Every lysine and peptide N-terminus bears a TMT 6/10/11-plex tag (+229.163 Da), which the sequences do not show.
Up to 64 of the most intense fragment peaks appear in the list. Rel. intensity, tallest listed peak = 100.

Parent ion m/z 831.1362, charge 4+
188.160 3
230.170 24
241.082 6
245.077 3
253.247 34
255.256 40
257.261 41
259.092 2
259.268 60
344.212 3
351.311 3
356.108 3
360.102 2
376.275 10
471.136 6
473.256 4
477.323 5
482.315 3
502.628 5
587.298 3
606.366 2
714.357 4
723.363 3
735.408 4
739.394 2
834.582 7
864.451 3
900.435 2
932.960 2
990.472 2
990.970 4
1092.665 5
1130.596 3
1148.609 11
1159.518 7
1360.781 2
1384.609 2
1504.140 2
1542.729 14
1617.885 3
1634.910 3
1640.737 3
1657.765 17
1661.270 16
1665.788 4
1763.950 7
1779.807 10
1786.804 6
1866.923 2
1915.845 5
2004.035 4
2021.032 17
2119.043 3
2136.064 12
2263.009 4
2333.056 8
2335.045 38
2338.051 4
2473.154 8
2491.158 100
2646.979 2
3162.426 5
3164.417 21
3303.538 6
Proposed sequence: NENQQGLREEDDEEEEQREEETK
Confidence in the match: 90%
Competing matches: n/a
PTMs: only the fixed ones
Theoretical neutral mass: 3320.5282 Da
Mass error: -3.8 ppm
Backbone bonds with an ion: 15 of 22
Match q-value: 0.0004
Neutral mass: 3320.516 Da
Peak labels:
- 376.275: y1+
- 477.323: y2+
- 606.366: y3+
- 735.408: y4+
- 864.451: y5+
- 1148.609: y7+
- 1779.807: y12+
- 344.212: b1+
- 473.256: b2+
- 587.298: b3+
- 900.435: b6+
- 714.357: b10++
- 1542.729: b11+
- 1657.765: b12+
- 1786.804: b13+
- 1915.845: b14+
- 1130.596: y7-H2O+
- 1640.737: b12-NH3+
- 1661.270: precursor++
- 230.170: intact tag

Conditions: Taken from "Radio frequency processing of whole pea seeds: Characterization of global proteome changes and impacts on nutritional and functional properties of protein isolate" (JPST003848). Species: Lathyrus oleraceus subsp. oleraceus. The sample: material: seed protein isolate. Cleavage enzyme: trypsin. The data come from Q Exactive.